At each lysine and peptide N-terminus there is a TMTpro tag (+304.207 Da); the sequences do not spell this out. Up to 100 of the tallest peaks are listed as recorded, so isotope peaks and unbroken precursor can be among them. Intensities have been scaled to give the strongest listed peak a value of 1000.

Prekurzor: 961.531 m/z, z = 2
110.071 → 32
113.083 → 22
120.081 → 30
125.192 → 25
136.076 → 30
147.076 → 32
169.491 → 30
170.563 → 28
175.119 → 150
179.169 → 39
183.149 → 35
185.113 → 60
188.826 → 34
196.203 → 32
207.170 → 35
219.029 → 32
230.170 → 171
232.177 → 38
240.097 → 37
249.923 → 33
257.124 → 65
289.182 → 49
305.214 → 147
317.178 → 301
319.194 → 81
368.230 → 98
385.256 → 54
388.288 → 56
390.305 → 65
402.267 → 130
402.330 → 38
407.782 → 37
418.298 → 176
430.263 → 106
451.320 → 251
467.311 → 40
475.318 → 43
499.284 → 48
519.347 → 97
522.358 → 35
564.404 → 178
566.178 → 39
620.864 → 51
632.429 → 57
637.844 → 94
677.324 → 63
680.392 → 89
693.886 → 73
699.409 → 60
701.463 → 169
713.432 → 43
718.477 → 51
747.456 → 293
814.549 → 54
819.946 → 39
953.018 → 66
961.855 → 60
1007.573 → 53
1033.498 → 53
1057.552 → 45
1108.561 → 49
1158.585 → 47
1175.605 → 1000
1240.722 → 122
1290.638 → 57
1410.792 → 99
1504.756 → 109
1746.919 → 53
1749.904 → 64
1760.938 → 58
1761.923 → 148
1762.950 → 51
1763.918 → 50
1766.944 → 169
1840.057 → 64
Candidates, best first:
1) LTLDPYSENSIPLR	0.99
Modifications: only the fixed ones
Calculated monoisotopic mass: 1921.0481 Da
Intensity explained: 39%
Backbone bonds with an ion: 8 of 13
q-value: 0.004
Measured neutral mass: 1921.047 Da
Peptide ends: one end was not made by the enzyme
Stretches of unproven order: P5-Y6, S7-E8, N9-I11, P12-L13
Peak assignments: 1175.61 (y10), 747.46 (b4), 418.30 (b1), 175.12 (y1), 305.21 (intact tag), 1504.76 (y13), 368.23 (y3-NH3), 519.35 (b2), 953.02 (parent-NH3^2), 390.31 (a1), 699.41 (y6), 632.43 (b3), 1290.64 (y11), 385.26 (y3), 1007.57 (b6), 1158.59 (y10-NH3), 136.08 (imm Y)

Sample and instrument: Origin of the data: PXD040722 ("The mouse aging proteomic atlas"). organism=Mus musculus. The sample: strain: C57BL/6J; genotype: wild type; mixed in run: ages 6, 15, 24 and 30 months. The sample was digested using trypsin. The peptides were measured on Orbitrap Fusion Lumos.